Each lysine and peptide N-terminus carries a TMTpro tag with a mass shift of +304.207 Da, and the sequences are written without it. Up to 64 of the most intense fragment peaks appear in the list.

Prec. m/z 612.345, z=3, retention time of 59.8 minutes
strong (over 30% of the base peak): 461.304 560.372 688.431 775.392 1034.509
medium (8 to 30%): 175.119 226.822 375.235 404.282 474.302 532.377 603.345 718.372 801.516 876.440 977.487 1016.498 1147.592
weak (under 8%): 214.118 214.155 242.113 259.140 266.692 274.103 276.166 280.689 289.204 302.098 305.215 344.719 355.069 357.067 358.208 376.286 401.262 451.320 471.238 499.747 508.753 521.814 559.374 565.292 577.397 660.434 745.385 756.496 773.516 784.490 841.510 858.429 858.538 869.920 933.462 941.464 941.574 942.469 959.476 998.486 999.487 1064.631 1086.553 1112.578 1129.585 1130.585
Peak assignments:
175.119,y1 +R
276.166,y2 +T
375.235,y3 +V
474.302,y4 +V
603.345,y5 +E
718.372,y6 +D
775.392,y7 +G
876.440,y8 +T
977.487,y9 +T
1034.509,y10 +G
1147.592,y11 +I
404.282,b1 +V
461.304,b2 +G
560.372,b3 +V
688.431,b4 +Q
801.516,b5 +I
858.538,b6 +G
259.140,y2-NH3
358.208,y3-NH3
858.429,y8-H2O
959.476,y9-H2O
1016.498,y10-H2O
508.753,y10-H2O(2+)
1129.585,y11-H2O
565.292,y11-H2O(2+)
784.490,b5-NH3
841.510,b6-NH3
941.574,b7-H2O
376.286,a1
532.377,a3
660.434,a4
773.516,a5
274.103,internal-TGD
302.098,internal-GDE
305.215,whole tag
1130.585,y11-H2O 13C
First choice: VGVQIGTTGDEVVTR
Assignment confidence: 99%
Mods: only the fixed ones | Calculated mass: 1834.0121 Da | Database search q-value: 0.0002 | Protein's organism: Bdellovibrio bacteriovorus

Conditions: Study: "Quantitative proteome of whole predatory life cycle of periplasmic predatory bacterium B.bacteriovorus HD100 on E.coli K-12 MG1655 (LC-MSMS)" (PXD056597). This sample is of Bdellovibrio bacteriovorus HD100 origin. Sample conditions: strain: HD100 and K-12 MG1655; material: cell pellet; genotype: wild type; medium: Ca/HEPES buffer. The protease here was trypsin. Source instrument: Orbitrap Fusion Lumos.